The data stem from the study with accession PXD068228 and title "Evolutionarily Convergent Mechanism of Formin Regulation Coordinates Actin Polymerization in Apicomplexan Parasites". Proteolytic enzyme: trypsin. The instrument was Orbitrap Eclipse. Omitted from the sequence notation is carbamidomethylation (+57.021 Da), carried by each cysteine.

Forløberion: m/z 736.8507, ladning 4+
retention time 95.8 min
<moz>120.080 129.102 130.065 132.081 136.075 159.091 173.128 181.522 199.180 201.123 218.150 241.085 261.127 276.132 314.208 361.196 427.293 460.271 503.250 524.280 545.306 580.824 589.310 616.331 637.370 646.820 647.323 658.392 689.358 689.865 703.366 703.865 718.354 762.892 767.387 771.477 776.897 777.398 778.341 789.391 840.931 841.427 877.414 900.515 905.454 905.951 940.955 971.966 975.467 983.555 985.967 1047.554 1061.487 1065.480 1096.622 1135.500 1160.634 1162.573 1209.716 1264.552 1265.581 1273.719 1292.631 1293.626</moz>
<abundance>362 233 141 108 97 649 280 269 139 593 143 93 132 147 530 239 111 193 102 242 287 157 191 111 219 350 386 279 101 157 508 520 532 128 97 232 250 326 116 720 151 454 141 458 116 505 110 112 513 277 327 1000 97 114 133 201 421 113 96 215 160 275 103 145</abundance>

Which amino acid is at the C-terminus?
R, that is, arginine.

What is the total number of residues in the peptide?
23 residues long.

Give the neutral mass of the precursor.
2943.374 Da. Working: subtract the proton mass 1.00728 from the m/z, then multiply by 4.

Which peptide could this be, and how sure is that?
KVSESYRPDVMIFQECWAEEVWR
Confidence: 0.99

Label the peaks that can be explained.
789.391 → y6
159.091 → Imm-W
718.354 → y5
703.865 → b12^2+ M+1
975.467 → y7
703.366 → b12^2+
647.323 → b11^2+ M+1
120.080 → Imm-F
646.820 → b11^2+
777.398 → b13^2+ M+1
776.897 → b13^2+
361.196 → y2
1264.552 → y9
1135.500 → y8
460.271 → y3
589.310 → y4
840.931 → b14^2+
1293.626 → b11 M+1
877.414 → y20^3+
905.454 → b15^2+
1292.631 → b11
136.075 → Imm-Y